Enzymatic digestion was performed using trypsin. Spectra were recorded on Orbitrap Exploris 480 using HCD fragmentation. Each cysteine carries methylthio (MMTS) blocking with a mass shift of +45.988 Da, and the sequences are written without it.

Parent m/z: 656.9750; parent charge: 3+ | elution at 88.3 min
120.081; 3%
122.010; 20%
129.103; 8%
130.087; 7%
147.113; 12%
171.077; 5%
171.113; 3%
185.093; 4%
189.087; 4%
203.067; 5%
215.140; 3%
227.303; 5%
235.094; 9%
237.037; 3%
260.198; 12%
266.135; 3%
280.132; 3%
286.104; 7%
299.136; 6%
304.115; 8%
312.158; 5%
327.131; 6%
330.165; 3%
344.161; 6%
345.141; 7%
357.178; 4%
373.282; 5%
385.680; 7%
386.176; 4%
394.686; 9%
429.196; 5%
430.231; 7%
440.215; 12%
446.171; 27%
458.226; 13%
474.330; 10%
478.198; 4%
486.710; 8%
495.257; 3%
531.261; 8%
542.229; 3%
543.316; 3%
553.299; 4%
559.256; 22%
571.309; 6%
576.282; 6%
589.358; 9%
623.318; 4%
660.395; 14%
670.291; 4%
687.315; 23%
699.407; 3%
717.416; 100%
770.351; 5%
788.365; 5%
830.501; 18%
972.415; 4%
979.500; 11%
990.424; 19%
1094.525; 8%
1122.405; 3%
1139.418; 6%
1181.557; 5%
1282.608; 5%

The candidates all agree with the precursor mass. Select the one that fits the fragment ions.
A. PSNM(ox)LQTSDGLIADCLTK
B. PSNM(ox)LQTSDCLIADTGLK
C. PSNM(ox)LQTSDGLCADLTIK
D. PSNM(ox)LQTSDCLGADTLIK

It is D, PSNM(ox)LQTSDCLGADTLIK.

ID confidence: confident, 99%
Fragment assignments:
y(1)-18: 129.103
y(1)-17: 130.087
y(1): 147.113
TS-18 internal: 171.077
LG internal: 171.113
b(2): 185.093
TS internal: 189.087
SD internal: 203.067
TL internal: 215.140
y(2): 260.198
TSD-18 internal: 286.104
b(3): 299.136
TSD internal: 304.115
DTL-18 internal: 312.158
DTL internal: 330.165
GADT internal: 345.141
LGAD internal: 357.178
y(3): 373.282
LQTS internal: 430.231
b(4): 446.171
y(4): 474.330
b(5)-64: 495.257
a(5): 531.261
b(5)-17: 542.229
b(5): 559.256
y(5): 589.358
b(6)-64: 623.318
y(6): 660.395
b(6)-17: 670.291
b(6): 687.315
y(7)-18: 699.407
y(7): 717.416
b(7)-18: 770.351
b(7): 788.365
y(8): 830.501
b(9)-18: 972.415
y(9): 979.500
b(9): 990.424
y(10): 1094.525
b(10): 1139.418
y(11): 1181.557
y(12): 1282.608